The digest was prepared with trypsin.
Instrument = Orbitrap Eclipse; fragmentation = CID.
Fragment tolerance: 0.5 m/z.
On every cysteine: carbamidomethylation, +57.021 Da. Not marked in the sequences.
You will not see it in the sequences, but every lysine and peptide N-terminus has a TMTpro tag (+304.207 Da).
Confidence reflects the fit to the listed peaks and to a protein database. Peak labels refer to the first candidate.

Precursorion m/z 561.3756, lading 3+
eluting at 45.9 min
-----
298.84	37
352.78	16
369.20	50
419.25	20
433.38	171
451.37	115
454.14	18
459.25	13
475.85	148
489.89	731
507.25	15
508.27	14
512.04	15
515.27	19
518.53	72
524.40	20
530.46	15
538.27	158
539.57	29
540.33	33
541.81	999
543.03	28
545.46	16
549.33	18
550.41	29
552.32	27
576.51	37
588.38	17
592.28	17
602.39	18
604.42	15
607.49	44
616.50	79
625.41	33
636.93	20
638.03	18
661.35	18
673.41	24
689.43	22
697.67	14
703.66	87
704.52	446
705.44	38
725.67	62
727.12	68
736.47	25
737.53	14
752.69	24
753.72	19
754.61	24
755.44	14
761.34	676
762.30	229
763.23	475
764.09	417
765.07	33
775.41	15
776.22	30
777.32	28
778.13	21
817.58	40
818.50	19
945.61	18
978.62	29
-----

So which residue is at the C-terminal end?
K, that is, lysine.

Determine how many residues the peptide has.
Length: 7 residues.

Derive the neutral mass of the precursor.
By the relation M = (m/z − 1.00728) × 3, M is 1681.105 Da.

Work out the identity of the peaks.
y1 at 451.37 | y2 at 550.41 | y3 at 607.49 | y4 at 704.52 | y5 at 817.58 | b3 at 978.62 | b3²⁺ at 489.89 | b4²⁺ at 538.27 | b6²⁺ at 616.50 | y1-H2O or b2²⁺ at 433.38 | y4+i at 705.44 | y5+i at 818.50

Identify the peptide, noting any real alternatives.
KQLPGVK, probability 99%

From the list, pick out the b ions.
b3, b4 and b6.

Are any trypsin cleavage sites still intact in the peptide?
1 left uncut: after K1.

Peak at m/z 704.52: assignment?
The signal at m/z 704.52 is annotated y4: the last 4 residues (PGVK), charge 1+.

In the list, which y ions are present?
y1, y2, y3, y4 and y5.